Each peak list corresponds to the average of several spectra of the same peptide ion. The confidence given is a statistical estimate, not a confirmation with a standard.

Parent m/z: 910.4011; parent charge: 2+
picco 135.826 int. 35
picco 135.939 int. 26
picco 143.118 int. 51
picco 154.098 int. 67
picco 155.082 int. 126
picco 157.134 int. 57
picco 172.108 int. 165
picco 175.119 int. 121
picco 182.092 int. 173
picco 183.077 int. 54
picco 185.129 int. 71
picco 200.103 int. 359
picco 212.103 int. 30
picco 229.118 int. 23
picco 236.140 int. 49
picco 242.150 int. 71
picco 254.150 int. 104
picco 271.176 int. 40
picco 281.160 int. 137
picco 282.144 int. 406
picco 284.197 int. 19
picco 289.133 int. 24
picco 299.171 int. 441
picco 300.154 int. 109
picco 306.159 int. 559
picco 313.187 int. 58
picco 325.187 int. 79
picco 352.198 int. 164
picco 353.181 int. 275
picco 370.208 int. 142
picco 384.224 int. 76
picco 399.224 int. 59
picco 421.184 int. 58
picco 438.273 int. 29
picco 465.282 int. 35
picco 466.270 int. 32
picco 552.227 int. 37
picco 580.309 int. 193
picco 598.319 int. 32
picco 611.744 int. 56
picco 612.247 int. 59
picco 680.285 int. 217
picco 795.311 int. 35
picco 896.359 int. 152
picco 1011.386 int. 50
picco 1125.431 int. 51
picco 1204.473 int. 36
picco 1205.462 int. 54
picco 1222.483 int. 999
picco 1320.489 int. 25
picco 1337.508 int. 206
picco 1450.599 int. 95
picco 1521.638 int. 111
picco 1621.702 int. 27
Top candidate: QAVALDPNDTDQMDMR, 0.99
Modifications: none
Formula: C72H118N22O29S2
Protein's organism: Escherichia coli
Assignments: 175.119 y1 | 306.159 y2 | 421.184 y3 | 552.227 y4 | 680.285 y5 | 795.311 y6 | 896.359 y7 | 1011.386 y8 | 1125.431 y9 | 1222.483 y10 | 611.744 y10^2+ | 1337.508 y11 | 1450.599 y12 | 1521.638 y13 | 200.103 b2 | 299.171 b3 | 370.208 b4 | 598.319 b6 | 289.133 y2-NH3 | 1204.473 y10-H2O | 1205.462 y10-NH3 | 1320.489 y11-NH3 | 182.092 b2-H2O | 183.077 b2-NH3 | 281.160 b3-H2O | 282.144 b3-NH3 | 352.198 b4-H2O | 353.181 b4-NH3 | 465.282 b5-H2O | 466.270 b5-NH3 | 580.309 b6-H2O | 172.108 a2 | 271.176 a3 | 157.134 AL-CO internal | 185.129 AL internal | 212.103 PN internal | 229.118 LD internal | 242.150 AVA internal | 284.197 VAL internal | 300.154 ALD internal | 399.224 VALD internal | 612.247 y10^2+ 13C

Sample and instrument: Sample species: Escherichia coli. Which fragmentation method? HCD.